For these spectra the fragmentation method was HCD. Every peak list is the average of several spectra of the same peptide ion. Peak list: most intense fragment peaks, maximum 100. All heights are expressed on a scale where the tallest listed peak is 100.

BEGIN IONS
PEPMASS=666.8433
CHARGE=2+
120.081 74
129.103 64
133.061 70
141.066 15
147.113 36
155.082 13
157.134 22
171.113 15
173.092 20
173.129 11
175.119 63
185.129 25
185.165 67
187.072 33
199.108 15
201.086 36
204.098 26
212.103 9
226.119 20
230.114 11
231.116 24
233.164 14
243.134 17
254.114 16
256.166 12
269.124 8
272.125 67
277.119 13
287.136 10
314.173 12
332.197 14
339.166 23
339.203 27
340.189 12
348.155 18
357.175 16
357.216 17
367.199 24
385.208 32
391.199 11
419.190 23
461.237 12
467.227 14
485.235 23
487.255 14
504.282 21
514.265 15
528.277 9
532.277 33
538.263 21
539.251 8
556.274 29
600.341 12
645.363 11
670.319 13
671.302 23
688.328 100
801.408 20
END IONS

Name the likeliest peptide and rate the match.
1. EAAIFLPTGTQAN: 0.99

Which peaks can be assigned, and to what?
688.328,y7
120.081,imm(F)
133.061,y1
272.125,b3
201.086,b2
187.072,y2-NH3
532.277,b5
385.208,b4
556.274,internal PTGTQA
204.098,y2
185.129,internal AI
367.199,b4-H2O
485.235,internal PTGTQ
671.302,y7-NH3
157.134,internal AI-CO
504.282,a5
173.092,a2
801.408,y8
357.216,a4
357.175,internal PTGT
254.114,b3-H2O
171.113,internal PT-CO
514.265,b5-H2O
199.108,internal PT
332.197,internal AIF
670.319,y7-H2O
256.166,internal AAI
645.363,b6
230.114,internal TQ
287.136,internal GTQ
212.103,internal TQ-H2O
269.124,internal GTQ-H2O